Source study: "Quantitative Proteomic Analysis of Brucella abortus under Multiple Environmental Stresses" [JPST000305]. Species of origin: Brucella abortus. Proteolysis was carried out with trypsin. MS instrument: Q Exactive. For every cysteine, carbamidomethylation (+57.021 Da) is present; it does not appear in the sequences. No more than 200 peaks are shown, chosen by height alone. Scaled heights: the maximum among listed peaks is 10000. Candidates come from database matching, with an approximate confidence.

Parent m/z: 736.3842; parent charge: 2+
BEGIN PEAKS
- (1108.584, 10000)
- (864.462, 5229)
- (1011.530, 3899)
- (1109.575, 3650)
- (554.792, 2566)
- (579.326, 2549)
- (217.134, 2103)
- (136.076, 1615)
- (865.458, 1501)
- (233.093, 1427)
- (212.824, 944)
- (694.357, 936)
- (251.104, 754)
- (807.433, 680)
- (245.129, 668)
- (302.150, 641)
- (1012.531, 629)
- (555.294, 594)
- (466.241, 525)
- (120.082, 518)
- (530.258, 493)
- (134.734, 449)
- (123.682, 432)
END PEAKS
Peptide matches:
1) YSLPFGLDLFSGR	0.99
Modified residues: none
Precursor error: +2.1 ppm
Intensity explained: 86%
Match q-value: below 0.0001
Neutral mass: 1470.754 Da
Order not shown by the fragments: Y1-S2, F10-R13
Assigned peaks: 466.24 -> y4, 579.33 -> y5 +L, 694.36 -> y6 +D, 807.43 -> y7 +L, 864.46 -> y8 +G, 1011.53 -> y9 +F, 1108.58 -> y10 +P, 554.79 -> y10 2+, 251.10 -> b2 +YS, 302.15 -> y3-NH3, 233.09 -> b2-H2O, 217.13 -> int. PF-CO, 245.13 -> int. PF, 120.08 -> imm(F), 136.08 -> imm(Y), 555.29 -> y10 2+ 13C, 865.46 -> y8 13C, 1012.53 -> y9 13C